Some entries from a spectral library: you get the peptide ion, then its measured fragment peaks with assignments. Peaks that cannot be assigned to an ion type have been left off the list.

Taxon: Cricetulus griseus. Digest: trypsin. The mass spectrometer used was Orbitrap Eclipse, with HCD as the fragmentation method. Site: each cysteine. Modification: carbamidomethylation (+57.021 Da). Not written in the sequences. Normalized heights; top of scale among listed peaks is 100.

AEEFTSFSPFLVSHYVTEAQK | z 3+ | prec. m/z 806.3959
m=173.092 i=59 [a2]
m=201.087 i=100 [b2]
m=231.113 i=11 [FT-H2O internal]
m=249.124 i=24 [FT internal]
m=259.093 i=11 [EE internal]
m=277.119 i=10 [EF internal]
m=330.130 i=60 [b3]
m=346.209 i=18 [y3]
m=449.204 i=11 [a4]
m=477.199 i=9 [b4]
m=576.300 i=17 [y5]
m=675.368 i=11 [y6]
m=759.903 i=76 [y13++]
m=803.419 i=72 [y14++]
m=838.432 i=17 [y7]
m=876.953 i=42 [y15++]
m=920.468 i=72 [y16++]
m=970.993 i=68 [y17++]
m=971.494 i=98 [y17++ isotope]
m=975.491 i=18 [y8]
m=1036.022 i=9 [y18-NH3++]
m=1044.528 i=36 [y18++]
m=1062.523 i=54 [y9]
m=1100.043 i=8 [y19-H2O++]
m=1109.050 i=16 [y19++]
m=1109.550 i=25 [y19++ isotope]
m=1161.591 i=34 [y10]
m=1274.675 i=12 [y11]
m=1518.796 i=28 [y13]
ID confidence: 99%

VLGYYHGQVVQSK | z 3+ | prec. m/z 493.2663
m=129.102 i=27 [y1-H2O]
m=130.086 i=12 [y1-NH3]
m=136.076 i=30 [imm(Y)]
m=147.113 i=25 [y1]
m=185.165 i=82 [a2]
m=213.160 i=21 [b2]
m=234.145 i=28 [y2]
m=345.178 i=12 [y3-NH3]
m=362.205 i=14 [y3]
m=441.744 i=40 [y8++]
m=461.273 i=12 [y4]
m=521.216 i=10 [GYYH internal]
m=523.277 i=20 [y9++]
m=633.319 i=100 [y11++]
m=688.400 i=24 [y6]
m=689.861 i=43 [y12++]
m=745.422 i=50 [y7]
m=882.481 i=27 [y8]
ID confidence: 99%